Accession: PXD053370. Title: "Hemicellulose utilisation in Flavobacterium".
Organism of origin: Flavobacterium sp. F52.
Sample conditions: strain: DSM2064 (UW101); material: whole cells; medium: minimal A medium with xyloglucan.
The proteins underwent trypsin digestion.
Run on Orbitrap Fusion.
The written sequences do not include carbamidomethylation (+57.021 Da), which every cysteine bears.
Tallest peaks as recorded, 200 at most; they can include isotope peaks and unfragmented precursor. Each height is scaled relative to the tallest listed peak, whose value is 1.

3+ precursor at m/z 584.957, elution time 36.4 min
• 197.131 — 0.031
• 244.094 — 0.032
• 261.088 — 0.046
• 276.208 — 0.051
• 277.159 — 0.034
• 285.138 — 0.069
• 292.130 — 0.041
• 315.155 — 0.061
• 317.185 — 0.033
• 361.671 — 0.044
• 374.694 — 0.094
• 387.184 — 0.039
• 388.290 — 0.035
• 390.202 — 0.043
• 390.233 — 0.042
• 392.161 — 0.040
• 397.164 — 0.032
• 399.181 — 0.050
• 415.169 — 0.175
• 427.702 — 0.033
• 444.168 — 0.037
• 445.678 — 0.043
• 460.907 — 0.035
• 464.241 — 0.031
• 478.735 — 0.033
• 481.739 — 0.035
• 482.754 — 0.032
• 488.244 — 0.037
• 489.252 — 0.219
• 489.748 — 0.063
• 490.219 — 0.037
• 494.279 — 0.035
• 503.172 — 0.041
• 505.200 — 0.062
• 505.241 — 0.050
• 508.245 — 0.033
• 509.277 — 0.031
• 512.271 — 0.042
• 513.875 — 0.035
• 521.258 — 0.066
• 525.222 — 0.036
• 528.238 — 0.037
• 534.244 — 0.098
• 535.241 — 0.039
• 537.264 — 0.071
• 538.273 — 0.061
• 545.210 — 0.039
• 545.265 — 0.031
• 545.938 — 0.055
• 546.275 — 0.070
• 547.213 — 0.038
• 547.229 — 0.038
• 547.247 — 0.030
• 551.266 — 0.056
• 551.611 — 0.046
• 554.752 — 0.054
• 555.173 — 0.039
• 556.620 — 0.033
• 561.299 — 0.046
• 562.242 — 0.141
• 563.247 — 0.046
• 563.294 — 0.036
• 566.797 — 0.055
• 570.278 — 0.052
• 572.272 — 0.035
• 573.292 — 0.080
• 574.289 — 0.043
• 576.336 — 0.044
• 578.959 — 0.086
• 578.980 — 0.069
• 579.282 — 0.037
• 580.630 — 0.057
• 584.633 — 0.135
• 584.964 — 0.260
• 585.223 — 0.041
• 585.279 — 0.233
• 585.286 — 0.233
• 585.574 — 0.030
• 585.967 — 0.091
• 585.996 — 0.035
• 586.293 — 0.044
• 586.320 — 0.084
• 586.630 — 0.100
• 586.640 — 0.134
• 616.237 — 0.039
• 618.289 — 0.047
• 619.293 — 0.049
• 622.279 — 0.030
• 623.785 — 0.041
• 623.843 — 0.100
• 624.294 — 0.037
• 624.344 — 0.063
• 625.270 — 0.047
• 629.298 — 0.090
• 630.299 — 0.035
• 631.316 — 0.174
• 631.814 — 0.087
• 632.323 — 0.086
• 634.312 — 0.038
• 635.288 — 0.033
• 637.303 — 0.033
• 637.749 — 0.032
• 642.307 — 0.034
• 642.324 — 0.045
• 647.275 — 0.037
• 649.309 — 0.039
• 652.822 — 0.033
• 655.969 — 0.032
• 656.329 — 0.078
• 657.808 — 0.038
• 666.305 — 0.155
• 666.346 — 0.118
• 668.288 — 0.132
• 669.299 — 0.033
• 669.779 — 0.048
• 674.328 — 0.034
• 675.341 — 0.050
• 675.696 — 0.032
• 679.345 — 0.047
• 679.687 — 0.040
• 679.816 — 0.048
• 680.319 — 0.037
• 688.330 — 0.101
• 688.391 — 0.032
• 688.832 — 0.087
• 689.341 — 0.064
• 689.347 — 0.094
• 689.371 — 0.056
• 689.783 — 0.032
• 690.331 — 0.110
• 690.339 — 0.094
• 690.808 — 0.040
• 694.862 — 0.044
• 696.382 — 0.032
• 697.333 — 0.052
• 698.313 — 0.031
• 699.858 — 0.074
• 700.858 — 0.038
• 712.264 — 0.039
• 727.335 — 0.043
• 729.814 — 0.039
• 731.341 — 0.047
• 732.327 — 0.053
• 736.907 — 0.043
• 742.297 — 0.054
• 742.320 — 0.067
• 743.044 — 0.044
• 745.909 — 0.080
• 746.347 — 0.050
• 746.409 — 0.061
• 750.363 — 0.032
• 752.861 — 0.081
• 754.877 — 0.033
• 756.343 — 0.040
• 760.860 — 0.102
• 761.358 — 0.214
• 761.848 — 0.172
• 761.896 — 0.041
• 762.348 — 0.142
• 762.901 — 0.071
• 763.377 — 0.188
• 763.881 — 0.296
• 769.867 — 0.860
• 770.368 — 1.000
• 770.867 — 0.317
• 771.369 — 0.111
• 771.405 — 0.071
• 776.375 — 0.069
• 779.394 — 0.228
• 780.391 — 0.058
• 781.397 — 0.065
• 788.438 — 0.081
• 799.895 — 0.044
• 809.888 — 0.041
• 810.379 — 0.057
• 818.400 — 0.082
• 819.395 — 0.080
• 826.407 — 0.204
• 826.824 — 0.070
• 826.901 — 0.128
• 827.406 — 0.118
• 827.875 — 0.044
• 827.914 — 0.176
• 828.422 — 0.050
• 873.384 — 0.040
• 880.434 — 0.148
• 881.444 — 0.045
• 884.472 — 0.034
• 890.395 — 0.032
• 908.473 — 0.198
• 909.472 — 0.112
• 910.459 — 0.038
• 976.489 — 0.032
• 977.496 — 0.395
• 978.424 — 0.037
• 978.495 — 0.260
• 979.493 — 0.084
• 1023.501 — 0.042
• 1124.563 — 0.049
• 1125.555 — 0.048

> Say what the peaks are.
y4 (537.264), y5 (666.305), y6 (779.394), y6^2+ (390.202), y7 (880.434), y8 (977.496), y8^2+ (489.252), y9 (1124.563), y10^2+ (631.316), y11^2+ (688.330), y12^2+ (769.867), y13^2+ (826.407), b5 (629.298), b5^2+ (315.155), b6 (776.375), y11-17^2+ (679.816), y12-18^2+ (760.860), y12-17^2+ (761.358), b2-18 (197.131), b8-18^2+ (478.735), parent-18^3+ (578.959), parent-17^3+ (579.282), YNH internal (415.169), YNHF internal (562.242), YNHF internal isotope (563.247), b5 isotope (630.299), y10^2+ isotope (631.814), y11-17^2+ isotope (680.319), y11^2+ isotope (688.832), y12^2+ isotope (770.368), y12^2+ 2nd isotope (770.867), y12^2+ 3rd isotope (771.369), y6 isotope (780.391), y7 isotope (881.444), y8 isotope (978.495), y8 2nd isotope (979.493)

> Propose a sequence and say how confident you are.
TLYNHFPTLENFEK
Conf.: 99%

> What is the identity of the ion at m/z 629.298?
m/z 629.298 represents b5, namely the first 5 residues (TLYNH), charge 1+.

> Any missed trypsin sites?
It has none.

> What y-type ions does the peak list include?
y4, y5, y6, y7, y8, y9, y10, y11, y12 and y13.